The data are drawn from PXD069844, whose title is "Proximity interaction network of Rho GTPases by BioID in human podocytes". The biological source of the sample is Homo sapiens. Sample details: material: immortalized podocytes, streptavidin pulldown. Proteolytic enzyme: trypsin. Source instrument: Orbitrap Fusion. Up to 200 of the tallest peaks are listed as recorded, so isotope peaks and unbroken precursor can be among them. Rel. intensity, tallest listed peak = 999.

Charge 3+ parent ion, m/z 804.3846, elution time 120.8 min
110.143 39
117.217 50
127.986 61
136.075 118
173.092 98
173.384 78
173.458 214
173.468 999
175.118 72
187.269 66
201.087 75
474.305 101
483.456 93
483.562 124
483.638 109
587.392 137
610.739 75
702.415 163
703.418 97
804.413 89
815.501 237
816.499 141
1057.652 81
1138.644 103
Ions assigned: y6 (815.501), y5 (702.415), y6+i (816.499), y4 (587.392), immonium Y (136.075), y3 (474.305), a2 (173.092), y5+i (703.418), b2 (201.087), y1 (175.118)
Shortlist:
  AETEC(+58.01)QNTEYQQLLDIK(+58.01)IR, 40%
  anything else, 60%
Precursor neutral mass: 2410.132 Da